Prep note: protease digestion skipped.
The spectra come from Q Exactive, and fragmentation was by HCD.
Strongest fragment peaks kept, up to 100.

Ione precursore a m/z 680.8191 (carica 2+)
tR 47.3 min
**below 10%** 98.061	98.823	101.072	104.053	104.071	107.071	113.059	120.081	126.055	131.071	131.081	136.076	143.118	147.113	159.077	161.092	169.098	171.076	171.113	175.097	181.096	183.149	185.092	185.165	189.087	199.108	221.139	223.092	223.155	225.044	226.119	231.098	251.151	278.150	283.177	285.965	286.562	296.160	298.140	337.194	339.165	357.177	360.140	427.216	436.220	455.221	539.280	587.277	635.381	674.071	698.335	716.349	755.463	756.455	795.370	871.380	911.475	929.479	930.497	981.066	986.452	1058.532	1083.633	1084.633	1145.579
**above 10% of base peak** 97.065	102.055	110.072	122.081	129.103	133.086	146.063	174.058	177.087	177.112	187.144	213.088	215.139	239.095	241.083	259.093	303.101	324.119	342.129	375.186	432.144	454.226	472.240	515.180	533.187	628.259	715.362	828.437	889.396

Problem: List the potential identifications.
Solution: (ac)-MEETIKDPPTSA (very strong, 99%)

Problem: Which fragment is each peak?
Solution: y2 177.087, y4 375.186, y5 472.240, y7 715.362, y8 828.437, y9 929.479, y10 1058.532, b1 174.058, b2 303.101, b3 432.144, b4 533.187, b7 889.396, b8 986.452, y2-H2O 159.077, y4-H2O 357.177, y5-H2O 454.226, y7-NH3 698.335, y9-H2O 911.475, b4-H2O 515.180, b5-H2O 628.259, b7-H2O 871.380, a1 146.063, int TS-CO 161.092, int TS-H2O 171.076, int PT-CO 171.113, int PT-H2O 181.096, int DP-CO 185.092, int TI-CO 187.144, int TS 189.087, int PT 199.108, int DP 213.088, int TI 215.139, int ET 231.098, int EE-H2O 241.083, int EE 259.093, int PPT-H2O 278.150, int PPT 296.160, int EET-H2O 342.129, int EET 360.140, immonium E 102.055, immonium M 104.053

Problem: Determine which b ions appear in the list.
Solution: b1, b2, b3, b4, b7 and b8.

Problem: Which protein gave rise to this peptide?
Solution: Calcium-binding and coiled-coil domain-containing protein 2 (CALCOCO2, Q13137), residues 1 to 12.

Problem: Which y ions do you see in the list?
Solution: y2, y4, y5, y7, y8, y9 and y10.

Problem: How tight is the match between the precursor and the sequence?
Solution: The theoretical value, m/z 680.8187, yields a relative error of +0.6 ppm.